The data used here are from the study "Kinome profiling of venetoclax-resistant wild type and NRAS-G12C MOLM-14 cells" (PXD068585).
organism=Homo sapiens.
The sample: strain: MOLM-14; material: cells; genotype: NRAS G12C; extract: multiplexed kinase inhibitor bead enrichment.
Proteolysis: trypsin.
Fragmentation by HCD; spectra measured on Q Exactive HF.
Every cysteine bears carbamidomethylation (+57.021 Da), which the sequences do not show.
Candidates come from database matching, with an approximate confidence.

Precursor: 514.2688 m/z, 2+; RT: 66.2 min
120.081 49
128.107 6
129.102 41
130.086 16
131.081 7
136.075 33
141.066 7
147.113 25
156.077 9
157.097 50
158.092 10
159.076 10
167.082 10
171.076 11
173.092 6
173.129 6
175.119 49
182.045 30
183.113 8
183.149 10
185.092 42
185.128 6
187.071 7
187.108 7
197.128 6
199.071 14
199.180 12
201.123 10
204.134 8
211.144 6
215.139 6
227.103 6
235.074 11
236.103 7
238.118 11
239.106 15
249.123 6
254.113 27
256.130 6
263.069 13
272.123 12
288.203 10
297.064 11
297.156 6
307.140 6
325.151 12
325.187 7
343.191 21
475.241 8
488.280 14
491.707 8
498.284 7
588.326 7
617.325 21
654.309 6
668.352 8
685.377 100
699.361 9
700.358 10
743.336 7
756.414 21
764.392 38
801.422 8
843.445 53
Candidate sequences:
- SPSAPINWR: secure, 99%
Molecular formula: C46H70N14O13
Theoretical neutral mass: 1026.5247 Da
Mass error: -1.6 ppm
Taxon: Homo sapiens
Order not fixed by the main ion series: S1-P2, N7-W8
Peak labels: internal SA-CO at 131.08, internal SA-H2O at 141.07, a2 at 157.10, y1-NH3 at 158.09, internal SA at 159.08, b2-H2O at 167.08, y1 at 175.12, internal PI-CO at 183.15, b2 at 185.09, internal PI at 211.14, internal PSA-H2O at 238.12, b3-H2O at 254.11, internal PSA at 256.13, b3 at 272.12, b4-H2O at 325.15, internal PIN at 325.19, y5^2+ at 343.19, y3 at 475.24, y4 at 588.33, y5-NH3 at 668.35, y5 at 685.38, y6 at 756.41, y7 at 843.45